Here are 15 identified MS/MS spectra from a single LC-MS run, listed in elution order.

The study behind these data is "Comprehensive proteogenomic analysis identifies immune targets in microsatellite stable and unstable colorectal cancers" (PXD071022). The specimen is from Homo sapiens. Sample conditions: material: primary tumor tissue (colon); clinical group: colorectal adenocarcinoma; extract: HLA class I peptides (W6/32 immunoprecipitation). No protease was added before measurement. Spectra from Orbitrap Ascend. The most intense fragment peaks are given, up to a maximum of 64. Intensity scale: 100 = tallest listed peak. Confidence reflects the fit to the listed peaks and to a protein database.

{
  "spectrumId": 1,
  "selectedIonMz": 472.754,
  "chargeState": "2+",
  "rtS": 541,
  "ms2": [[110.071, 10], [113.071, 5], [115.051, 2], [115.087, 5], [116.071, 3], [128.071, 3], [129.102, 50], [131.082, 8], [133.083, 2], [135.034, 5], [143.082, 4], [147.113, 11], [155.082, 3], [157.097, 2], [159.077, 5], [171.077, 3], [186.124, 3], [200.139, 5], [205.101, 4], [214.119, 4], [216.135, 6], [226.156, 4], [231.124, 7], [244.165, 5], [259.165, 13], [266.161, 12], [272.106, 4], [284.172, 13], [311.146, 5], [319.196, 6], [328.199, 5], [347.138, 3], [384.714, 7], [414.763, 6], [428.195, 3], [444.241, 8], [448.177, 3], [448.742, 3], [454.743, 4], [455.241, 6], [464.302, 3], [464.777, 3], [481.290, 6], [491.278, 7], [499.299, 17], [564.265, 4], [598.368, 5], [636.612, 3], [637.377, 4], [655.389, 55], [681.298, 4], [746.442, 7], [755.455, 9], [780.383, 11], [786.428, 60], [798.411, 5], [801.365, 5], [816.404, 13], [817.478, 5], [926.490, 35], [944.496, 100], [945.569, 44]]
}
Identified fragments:
147.113: y1 +K
284.172: y2 +H
499.299: y4 +SK
598.368: y5 +V
655.389: y6 +G
328.199: y6(2+)
786.428: y7 +M
444.241: y8(2+) +T
159.077: b2 +GT
347.138: b4 +MG
129.102: y1-H2O
266.161: y2-H2O
481.290: y4-H2O
637.377: y6-H2O
319.196: y6-H2O(2+)
384.714: y7-H2O(2+)
272.106: b3-H2O
428.195: b5-H2O
780.383: b8-H2O
131.082: a2
944.496: precursor
110.071: immonium H
Best match: GTMGVSKHK (confidence 99%)
Formula: C39H69N13O12S | Bond coverage: 7 of 8 | Protein: THO complex subunit 2 (THOC2, Q8NI27) | Species: Homo sapiens | Order taken from the database: S6-K7

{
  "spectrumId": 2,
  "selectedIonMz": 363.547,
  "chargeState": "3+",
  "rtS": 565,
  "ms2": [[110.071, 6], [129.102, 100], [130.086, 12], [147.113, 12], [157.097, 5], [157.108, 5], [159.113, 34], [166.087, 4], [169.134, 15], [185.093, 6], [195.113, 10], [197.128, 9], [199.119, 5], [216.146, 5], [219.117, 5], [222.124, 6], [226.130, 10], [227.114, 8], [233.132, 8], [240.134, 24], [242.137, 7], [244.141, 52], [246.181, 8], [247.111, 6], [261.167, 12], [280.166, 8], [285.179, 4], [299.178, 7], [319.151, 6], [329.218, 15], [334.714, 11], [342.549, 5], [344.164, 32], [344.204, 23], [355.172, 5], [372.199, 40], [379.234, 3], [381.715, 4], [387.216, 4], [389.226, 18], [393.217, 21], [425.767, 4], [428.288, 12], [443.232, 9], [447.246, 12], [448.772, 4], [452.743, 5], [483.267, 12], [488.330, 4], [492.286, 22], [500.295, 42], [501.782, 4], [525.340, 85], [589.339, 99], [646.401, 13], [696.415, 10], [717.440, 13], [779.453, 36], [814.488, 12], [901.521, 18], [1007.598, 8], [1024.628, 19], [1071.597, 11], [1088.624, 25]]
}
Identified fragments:
147.113: y1 +K
246.181: y2 +V
393.217: y3 +M(+15.99)
492.286: y4 +V
589.339: y5 +P
717.440: y6 +K
244.141: b2 +RS
372.199: b3 +Q
500.295: b4 +K
299.178: b5(2+) +P
696.415: b6 +V
129.102: y1-H2O
130.086: y1-NH3
329.218: y3-CH4SO
428.288: y4-CH4SO
525.340: y5-CH4SO
226.130: b2-H2O
227.114: b2-NH3
355.172: b3-NH3
483.267: b4-NH3
242.137: b4-NH3(2+)
779.453: b7-CH4SO
216.146: a2
344.204: a3
1088.624: precursor
344.164: int. PVM(+15.99)
443.232: int. PVM(+15.99)V
Best match: RSQKPVM(+15.99)VK (confidence 99%)
Formula: C46H85N15O13S | Bond coverage: 7 of 8 | Protein: Large ribosomal subunit protein eL28 (RPL28, P46779) | Species: Homo sapiens | Order taken from the database: R1-S2

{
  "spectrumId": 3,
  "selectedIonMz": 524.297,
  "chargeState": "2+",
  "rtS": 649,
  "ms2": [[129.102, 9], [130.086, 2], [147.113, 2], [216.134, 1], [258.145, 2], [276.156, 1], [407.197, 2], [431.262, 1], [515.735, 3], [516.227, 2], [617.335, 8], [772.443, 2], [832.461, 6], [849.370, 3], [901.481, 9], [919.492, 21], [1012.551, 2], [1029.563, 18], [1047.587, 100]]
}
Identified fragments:
147.113: y1 +K
276.156: y2 +E
407.197: y3 +M
617.335: y5 +PI
832.461: y7 +SK
919.492: y8 +S
216.134: b2 +KS
431.262: b4 +SK
772.443: b7 +PIM
901.481: b8 +E
129.102: y1-H2O
130.086: y1-NH3
258.145: y2-H2O
1047.587: precursor
Best match: KSSKPIMEK (confidence 99%)
Formula: C45H82N12O14S | Bond coverage: 6 of 8 | Protein: Transcription factor HES-1 (HES1, Q14469) | Species: Homo sapiens | Order taken from the database: S3-K4, P5-I6

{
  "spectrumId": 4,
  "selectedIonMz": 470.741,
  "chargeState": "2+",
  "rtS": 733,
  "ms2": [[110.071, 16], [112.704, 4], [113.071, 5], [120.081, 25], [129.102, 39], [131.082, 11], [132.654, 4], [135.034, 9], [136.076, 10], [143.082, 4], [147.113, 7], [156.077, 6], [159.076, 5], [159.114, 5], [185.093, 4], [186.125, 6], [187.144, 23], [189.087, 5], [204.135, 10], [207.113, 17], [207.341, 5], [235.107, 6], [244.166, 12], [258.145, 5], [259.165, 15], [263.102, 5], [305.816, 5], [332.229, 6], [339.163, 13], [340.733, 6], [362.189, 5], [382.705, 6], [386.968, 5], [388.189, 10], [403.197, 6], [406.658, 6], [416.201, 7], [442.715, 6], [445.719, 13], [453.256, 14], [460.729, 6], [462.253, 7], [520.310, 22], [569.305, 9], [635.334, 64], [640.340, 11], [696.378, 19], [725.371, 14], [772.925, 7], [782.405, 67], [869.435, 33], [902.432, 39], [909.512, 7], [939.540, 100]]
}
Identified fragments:
147.113: y1 +K
204.135: y2 +G
332.229: y3 +K
520.310: y5 +ST
635.334: y6 +D
782.405: y7 +F
869.435: y8 +S
159.076: b2 +AS
129.102: y1-H2O
186.125: y2-H2O
382.705: y7-H2O(2+)
131.082: a2
120.081: immonium F
Best match: ASFDSTKGK (confidence 99%)
Formula: C40H65N11O15 | Bond coverage: 7 of 8 | Protein: U4/U6.U5 small nuclear ribonucleoprotein 27 kDa protein (SNRNP27, Q8WVK2) | Species: Homo sapiens | Order taken from the database: S5-T6

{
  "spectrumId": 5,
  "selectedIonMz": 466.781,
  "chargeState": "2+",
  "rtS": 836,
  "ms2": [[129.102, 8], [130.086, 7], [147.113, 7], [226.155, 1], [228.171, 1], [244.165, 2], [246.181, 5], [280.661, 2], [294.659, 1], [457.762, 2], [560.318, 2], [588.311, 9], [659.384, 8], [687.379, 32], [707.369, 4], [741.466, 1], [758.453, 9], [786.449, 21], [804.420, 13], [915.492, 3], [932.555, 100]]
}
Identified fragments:
147.113: y1 +K
246.181: y2 +V
588.311: b6
294.659: b6(2+)
687.379: b7 +V
786.449: b8 +V
129.102: y1-H2O
130.086: y1-NH3
228.171: y2-H2O
741.466: y7-NH3
560.318: a6
659.384: a7
758.453: a8
932.555: precursor
Best match: SSSRAVVVK (confidence 90%)
Formula: C39H73N13O13 | Bond coverage: 3 of 8 | Protein: Keratin, type II cytoskeletal 8 (KRT8, P05787) | Species: Homo sapiens | Order taken from the database: S1-V6

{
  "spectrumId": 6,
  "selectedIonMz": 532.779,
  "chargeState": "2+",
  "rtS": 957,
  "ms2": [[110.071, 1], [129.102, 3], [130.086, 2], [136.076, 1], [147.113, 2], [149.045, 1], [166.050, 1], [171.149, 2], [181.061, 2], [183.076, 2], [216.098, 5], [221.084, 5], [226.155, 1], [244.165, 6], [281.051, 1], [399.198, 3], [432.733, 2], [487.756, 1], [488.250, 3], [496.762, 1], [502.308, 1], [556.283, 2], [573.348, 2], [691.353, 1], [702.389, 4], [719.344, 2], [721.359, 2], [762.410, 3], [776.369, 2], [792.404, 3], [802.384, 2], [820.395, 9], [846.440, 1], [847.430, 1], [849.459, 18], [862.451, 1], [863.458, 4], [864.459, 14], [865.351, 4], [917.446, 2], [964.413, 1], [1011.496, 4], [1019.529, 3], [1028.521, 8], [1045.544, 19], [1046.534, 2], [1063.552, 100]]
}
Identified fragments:
147.113: y1 +K
502.308: y4 +QAR
573.348: y5 +A
702.389: y6 +E
849.459: y7 +F
216.098: b2 +SQ
129.102: y1-H2O
130.086: y1-NH3
Best match: SQFEAQARK (confidence 90%)
Formula: C45H73N15O15 | Bond coverage: 5 of 8 | Protein: Cleavage and polyadenylation specificity factor subunit 7 (CPSF7, Q8N684) | Species: Homo sapiens | Order taken from the database: S1-Q2, Q6-R8

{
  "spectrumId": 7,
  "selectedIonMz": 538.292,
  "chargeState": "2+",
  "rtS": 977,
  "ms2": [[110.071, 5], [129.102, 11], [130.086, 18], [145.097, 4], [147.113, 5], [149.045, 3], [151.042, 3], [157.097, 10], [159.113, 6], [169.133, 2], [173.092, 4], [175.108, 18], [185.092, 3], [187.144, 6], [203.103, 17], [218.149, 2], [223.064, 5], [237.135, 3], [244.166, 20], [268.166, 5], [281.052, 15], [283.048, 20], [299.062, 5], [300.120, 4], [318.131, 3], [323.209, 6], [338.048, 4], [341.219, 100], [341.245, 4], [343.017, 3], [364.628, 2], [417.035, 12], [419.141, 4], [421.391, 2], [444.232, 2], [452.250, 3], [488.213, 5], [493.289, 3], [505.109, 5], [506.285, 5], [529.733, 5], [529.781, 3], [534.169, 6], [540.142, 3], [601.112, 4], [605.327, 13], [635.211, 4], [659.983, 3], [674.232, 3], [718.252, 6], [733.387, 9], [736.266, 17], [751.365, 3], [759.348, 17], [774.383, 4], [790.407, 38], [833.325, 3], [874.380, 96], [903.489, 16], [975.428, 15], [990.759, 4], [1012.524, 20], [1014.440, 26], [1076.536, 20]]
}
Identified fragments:
147.113: y1 +K
218.149: y2 +A
605.327: y6
733.387: y7 +Q
790.407: y8 +G
903.489: y9 +L
452.250: y9(2+)
173.092: b2 +AT
129.102: y1-H2O
130.086: y1-NH3
268.166: b3-H2O
145.097: a2
529.781: precursor-NH3(2+)
Best match: ATLGQSQTAAK (confidence 99%)
Formula: C44H78N14O17 | Bond coverage: 6 of 10 | Protein: Protein shisa-6 (SHISA6, Q6ZSJ9) | Species: Homo sapiens | Order taken from the database: A1-T2, S6-A9

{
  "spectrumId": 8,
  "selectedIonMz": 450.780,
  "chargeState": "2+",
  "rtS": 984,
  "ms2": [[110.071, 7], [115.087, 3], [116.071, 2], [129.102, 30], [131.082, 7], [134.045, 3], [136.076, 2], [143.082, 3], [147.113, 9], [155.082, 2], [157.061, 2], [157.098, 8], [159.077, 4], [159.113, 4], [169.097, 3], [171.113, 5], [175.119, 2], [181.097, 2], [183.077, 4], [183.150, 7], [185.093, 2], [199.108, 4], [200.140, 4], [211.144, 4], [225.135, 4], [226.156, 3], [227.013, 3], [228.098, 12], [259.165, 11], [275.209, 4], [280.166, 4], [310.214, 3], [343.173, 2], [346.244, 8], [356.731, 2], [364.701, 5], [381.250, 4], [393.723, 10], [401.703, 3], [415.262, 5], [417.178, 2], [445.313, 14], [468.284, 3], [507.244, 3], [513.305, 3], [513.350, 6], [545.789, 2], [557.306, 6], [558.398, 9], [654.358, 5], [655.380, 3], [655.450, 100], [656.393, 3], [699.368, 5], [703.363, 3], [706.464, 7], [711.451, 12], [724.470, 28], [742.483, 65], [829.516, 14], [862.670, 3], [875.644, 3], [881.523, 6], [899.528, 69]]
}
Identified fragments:
147.113: y1 +K
275.209: y2 +K
346.244: y3 +A
445.313: y4 +V
558.398: y5 +L
655.450: y6 +P
742.483: y7 +S
829.516: y8 +S
415.262: y8(2+)
159.077: b2 +AS
129.102: y1-H2O
724.470: y7-H2O
228.098: b3-H2O
131.082: a2
157.098: int. SP-CO
171.113: int. VA
183.150: int. PL-CO
185.093: int. SP
200.140: int. AK
211.144: int. PL
310.214: int. PLV
381.250: int. PLVA
Best match: ASSPLVAKK (confidence 99%)
Formula: C40H73N11O12 | Bond coverage: 8 of 8 | Protein: Ribosomal RNA processing protein 1 homolog B (RRP1B, Q14684) | Species: Homo sapiens | Order taken from the database: none

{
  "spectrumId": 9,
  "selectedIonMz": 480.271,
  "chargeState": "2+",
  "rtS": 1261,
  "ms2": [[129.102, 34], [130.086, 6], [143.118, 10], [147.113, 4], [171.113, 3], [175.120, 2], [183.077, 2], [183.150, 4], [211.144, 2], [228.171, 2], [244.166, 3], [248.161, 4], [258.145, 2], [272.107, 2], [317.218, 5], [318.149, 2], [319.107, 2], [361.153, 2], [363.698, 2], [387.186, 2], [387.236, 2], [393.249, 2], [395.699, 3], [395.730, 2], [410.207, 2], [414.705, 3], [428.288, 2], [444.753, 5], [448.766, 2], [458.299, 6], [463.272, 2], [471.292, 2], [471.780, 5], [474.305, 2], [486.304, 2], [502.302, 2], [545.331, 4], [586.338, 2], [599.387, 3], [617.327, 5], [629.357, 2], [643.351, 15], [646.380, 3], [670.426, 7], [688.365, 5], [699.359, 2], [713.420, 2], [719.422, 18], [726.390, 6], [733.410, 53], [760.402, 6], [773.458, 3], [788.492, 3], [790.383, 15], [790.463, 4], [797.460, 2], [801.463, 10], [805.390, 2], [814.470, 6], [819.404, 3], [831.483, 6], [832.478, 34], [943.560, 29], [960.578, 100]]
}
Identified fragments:
147.113: y1 +K
244.166: y2 +P
486.304: y4 +KN
599.387: y5 +I
670.426: y6 +A
801.463: y7 +M
444.753: y8(2+) +S
361.153: b4
129.102: y1-H2O
130.086: y1-NH3
272.107: b3-H2O
Best match: ASMAIKNPK (confidence 90%)
Formula: C41H74N12O12S | Bond coverage: 7 of 8 | Protein: Hypoxia up-regulated protein 1 (HYOU1, Q9Y4L1) | Species: Homo sapiens | Order taken from the database: K6-N7
Likely also present: KVSTSPLTK [z=2] - b2 228.171, y2 248.161, y4 458.299, y5 545.331, y6 646.380, b7 713.420, y7 733.410, b8 814.470, y8 832.478

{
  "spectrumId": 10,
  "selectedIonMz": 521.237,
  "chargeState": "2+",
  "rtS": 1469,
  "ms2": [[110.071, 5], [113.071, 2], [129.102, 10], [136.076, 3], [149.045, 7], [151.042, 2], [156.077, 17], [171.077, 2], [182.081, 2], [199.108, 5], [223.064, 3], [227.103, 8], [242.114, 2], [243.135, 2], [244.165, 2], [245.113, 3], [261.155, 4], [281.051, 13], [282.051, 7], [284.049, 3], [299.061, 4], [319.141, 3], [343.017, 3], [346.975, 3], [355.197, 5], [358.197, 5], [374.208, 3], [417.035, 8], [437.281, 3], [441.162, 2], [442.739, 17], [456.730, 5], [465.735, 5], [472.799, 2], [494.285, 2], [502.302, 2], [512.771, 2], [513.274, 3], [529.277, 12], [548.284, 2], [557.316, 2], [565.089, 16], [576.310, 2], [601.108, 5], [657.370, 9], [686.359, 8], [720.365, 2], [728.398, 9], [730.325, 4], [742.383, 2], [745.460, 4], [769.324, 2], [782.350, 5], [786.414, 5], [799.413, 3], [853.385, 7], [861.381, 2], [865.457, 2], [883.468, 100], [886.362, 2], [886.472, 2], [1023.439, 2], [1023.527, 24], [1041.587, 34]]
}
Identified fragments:
548.284: y5
782.350: y7 +SM(+15.99)
853.385: y8 +A
129.102: y1-H2O
171.077: b2-H2O
242.114: b3-H2O
Best match: STASM(+15.99)GGWTK (confidence 90%)
Formula: C43H68N12O16S | Bond coverage: 3 of 9 | Protein: Ubiquitin carboxyl-terminal hydrolase 54 (USP54, Q70EL1) | Species: Homo sapiens | Order taken from the database: S1-T2, S4-M5, G6-K10
Likely also present: GTPEKPLYH [z=2] - y1 156.077, y2 319.141, y4 529.277, y5 657.370, y6 786.414, y7 883.468, b8 886.472

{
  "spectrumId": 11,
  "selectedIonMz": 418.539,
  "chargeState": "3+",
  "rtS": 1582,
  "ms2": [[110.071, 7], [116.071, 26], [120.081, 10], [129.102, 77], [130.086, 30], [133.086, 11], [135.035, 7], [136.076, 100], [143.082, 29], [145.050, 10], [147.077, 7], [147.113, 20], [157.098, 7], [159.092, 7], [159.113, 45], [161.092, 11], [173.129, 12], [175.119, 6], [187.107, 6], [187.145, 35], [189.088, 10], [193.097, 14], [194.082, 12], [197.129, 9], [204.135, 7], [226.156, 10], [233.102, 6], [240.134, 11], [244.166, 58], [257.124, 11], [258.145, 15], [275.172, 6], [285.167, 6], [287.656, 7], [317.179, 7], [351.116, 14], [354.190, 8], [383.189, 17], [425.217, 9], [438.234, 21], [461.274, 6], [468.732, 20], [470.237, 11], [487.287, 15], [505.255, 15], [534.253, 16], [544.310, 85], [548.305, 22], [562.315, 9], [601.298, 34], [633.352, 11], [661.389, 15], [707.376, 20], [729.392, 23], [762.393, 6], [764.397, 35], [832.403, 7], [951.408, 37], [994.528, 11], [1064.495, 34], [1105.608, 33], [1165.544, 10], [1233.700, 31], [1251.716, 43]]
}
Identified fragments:
175.119: y1 +R
505.255: y4 +MQA
633.352: y5 +K
317.179: y5(2+)
762.393: y6 +E
425.217: y7(2+) +S
468.732: y8(2+) +S
534.253: y9(2+) +M
187.107: b2 +SV
832.403: y7-NH3
159.113: a2
Best match: SVMSSEKMQAR (confidence 90%)
Formula: C49H88N16O18S2 | Bond coverage: 7 of 10 | Protein: RNA-binding protein 12B (RBM12B, Q8IXT5) | Species: Homo sapiens | Order taken from the database: S1-V2, M8-A10

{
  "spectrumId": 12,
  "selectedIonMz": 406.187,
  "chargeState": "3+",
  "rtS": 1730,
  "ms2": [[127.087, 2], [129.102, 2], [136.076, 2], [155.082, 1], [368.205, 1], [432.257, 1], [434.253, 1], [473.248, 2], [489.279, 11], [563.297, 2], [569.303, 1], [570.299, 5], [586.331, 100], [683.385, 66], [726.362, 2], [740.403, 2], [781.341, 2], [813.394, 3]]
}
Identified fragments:
434.253: y3 +MRK
563.297: y4 +E
726.362: y5 +Y
813.394: y6 +S
129.102: y1-H2O
136.076: immonium Y
Best match: GTMNSYEMRK (confidence 90%)
Formula: C49H81N15O17S2 | Bond coverage: 4 of 9 | Protein: Calpain-2 catalytic subunit (CAPN2, P17655) | Species: Homo sapiens | Order taken from the database: G1-N4, M8-K10

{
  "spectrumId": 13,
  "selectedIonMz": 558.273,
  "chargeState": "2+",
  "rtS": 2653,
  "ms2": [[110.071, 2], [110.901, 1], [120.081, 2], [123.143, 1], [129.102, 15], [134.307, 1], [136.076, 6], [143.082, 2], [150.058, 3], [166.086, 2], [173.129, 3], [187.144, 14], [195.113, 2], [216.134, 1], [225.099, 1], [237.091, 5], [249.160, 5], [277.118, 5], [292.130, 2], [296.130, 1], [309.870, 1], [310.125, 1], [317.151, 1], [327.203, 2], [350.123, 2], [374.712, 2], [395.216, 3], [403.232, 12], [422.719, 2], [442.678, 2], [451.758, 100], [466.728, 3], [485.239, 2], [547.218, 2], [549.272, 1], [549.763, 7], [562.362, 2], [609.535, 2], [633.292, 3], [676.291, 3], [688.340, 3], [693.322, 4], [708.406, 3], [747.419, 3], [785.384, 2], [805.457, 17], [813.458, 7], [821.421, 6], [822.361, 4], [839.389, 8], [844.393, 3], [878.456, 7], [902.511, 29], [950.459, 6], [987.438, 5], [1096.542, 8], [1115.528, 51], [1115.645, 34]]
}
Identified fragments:
166.086: y1 +F
785.384: y6
987.438: y8 +SD
216.134: b2 +KS
693.322: b6
821.421: b7 +K
950.459: b8 +E
277.118: y2-H2O
676.291: b6-NH3
466.728: b8-H2O(2+)
549.272: precursor-H2O(2+)
549.763: precursor-NH3(2+)
120.081: immonium F
Best match: KSDTNFKEF (confidence 90%)
Formula: C50H74N12O17 | Bond coverage: 6 of 8 | Protein: Sulfate transporter (SLC26A2, P50443) | Species: Homo sapiens | Order taken from the database: T4-F6

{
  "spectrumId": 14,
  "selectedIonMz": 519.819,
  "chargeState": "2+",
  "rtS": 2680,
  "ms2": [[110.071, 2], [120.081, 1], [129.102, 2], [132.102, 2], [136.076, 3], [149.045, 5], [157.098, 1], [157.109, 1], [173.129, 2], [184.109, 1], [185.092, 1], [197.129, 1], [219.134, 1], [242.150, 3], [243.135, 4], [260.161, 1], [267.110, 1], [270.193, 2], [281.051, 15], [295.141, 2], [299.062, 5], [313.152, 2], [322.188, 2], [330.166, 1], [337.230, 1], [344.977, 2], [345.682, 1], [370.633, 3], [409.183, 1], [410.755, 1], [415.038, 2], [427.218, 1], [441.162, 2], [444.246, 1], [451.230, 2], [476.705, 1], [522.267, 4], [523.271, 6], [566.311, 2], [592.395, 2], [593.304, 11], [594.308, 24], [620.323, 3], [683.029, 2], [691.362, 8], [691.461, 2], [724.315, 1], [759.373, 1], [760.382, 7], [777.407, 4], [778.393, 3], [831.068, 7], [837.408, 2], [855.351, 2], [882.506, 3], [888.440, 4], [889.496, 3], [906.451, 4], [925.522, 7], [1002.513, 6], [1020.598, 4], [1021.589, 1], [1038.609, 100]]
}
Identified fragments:
132.102: y1 +L
219.134: y2 +S
270.193: b2 +RL
592.395: b5 +PPK
691.461: b6 +V
410.755: b7(2+) +E
330.166: y3-H2O
337.230: b6-H2O(2+)
Best match: RLPPKVESL (confidence 90%)
Formula: C47H83N13O13 | Bond coverage: 5 of 8 | Protein: Nuclear mitotic apparatus protein 1 (NUMA1, Q14980) | Species: Homo sapiens | Order taken from the database: R1-L2, P3-K5
Likely also present: ALHEAAPSQL [z=2] - y2 260.161, b3 322.188, y4 444.246, b4 451.230, b5 522.267, b6 593.304

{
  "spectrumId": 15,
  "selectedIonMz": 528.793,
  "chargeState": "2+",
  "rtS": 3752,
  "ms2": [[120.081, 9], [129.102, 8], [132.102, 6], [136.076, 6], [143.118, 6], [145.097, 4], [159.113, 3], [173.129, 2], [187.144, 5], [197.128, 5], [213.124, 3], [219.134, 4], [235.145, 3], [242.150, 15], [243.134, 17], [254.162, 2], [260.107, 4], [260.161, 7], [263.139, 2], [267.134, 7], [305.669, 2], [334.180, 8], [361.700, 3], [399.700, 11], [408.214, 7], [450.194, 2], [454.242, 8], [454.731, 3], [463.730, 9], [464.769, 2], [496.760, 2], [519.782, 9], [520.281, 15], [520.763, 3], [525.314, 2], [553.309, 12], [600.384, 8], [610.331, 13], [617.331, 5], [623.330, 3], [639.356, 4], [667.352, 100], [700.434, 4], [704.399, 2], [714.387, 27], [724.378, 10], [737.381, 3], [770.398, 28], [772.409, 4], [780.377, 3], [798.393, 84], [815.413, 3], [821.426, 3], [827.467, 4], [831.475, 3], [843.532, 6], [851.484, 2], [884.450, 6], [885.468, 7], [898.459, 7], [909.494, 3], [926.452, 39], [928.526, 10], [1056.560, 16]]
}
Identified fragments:
520.281: y4
617.331: y5 +P
714.387: y6 +P
827.467: y7 +L
928.526: y8 +T
464.769: y8(2+)
129.102: y1-H2O
519.782: precursor-H2O(2+)
Best match: QTLPPLMEK (confidence 90%)
Formula: C47H81N11O14S | Bond coverage: 5 of 8 | Protein: Heparanase (HPSE, Q9Y251) | Species: Homo sapiens | Order taken from the database: L6-K9
Likely also present: RPAEVGGMQL [z=2] - y1 132.102, b2 254.162, y2 260.161, b4 454.242, b5 553.309, b6 610.331, b7 667.352, b8 798.393, b9 926.452